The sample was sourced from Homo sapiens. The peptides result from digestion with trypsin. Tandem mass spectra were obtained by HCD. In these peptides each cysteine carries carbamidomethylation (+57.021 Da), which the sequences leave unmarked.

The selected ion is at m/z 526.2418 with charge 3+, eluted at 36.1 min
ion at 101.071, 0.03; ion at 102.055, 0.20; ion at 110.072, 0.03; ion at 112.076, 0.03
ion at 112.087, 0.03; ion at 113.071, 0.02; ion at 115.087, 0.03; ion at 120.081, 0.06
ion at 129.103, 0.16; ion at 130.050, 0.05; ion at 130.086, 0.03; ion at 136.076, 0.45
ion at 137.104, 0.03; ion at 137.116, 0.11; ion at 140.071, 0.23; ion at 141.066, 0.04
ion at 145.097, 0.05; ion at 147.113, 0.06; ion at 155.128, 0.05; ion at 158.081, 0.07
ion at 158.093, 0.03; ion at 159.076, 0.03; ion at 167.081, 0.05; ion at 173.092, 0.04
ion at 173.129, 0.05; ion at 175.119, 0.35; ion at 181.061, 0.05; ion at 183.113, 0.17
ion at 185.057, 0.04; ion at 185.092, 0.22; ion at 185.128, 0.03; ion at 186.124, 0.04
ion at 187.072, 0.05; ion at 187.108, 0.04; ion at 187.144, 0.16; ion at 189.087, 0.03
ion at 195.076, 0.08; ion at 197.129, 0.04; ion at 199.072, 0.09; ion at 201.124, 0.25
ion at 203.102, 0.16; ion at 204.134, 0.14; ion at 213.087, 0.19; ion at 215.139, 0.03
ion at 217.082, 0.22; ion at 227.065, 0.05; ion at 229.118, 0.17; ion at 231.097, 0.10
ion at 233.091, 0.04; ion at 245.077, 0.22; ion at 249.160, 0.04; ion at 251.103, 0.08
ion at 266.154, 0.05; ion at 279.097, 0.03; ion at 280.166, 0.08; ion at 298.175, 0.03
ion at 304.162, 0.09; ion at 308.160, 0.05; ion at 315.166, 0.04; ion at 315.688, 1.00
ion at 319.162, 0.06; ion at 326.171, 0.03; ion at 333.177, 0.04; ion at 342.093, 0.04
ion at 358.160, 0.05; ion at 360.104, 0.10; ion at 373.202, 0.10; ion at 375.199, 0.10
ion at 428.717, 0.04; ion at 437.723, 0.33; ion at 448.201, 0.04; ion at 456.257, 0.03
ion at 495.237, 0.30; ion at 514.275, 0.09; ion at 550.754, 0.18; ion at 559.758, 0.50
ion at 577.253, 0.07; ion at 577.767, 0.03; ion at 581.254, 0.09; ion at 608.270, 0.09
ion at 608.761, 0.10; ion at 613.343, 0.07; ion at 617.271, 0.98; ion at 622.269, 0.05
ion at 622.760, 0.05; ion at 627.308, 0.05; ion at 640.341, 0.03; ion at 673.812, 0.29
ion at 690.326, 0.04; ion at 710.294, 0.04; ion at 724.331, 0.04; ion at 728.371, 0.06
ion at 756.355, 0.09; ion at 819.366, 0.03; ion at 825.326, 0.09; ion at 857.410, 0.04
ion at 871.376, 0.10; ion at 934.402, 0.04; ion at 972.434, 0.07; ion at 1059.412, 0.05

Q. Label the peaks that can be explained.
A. {"175.119": "y1 +R", "304.162": "y2 +E", "375.199": "y3 +A", "266.154": "y4 2+ +R", "315.688": "y5 2+ +V", "373.202": "y6 2+ +D", "437.723": "y7 2+ +E", "495.237": "y8 2+ +D", "559.758": "y9 2+ +E", "617.271": "y10 2+ +D", "673.812": "y11 2+ +I", "724.331": "y12 2+ +T", "231.097": "b2 +ET", "158.093": "y1-NH3", "514.275": "y4-NH3", "613.343": "y5-NH3", "728.371": "y6-NH3", "857.410": "y7-NH3", "428.717": "y7-H2O 2+", "972.434": "y8-NH3", "550.754": "y9-H2O 2+", "608.270": "y10-H2O 2+", "608.761": "y10-NH3 2+", "213.087": "b2-H2O", "326.171": "b3-H2O", "102.055": "a1", "203.102": "a2", "187.144": "internal-TI-CO", "197.129": "internal-TI-H2O", "201.124": "internal-ID-CO", "215.139": "internal-TI", "217.082": "internal-DE-CO", "227.065": "internal-DE-H2O", "229.118": "internal-ID", "245.077": "internal-DE", "342.093": "internal-DED-H2O", "358.160": "internal-IDE", "360.104": "internal-DED", "456.257": "internal-VRAE", "112.087": "immonium R-NH3"}

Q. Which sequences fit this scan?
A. ETIDEDEDVRAER - 99%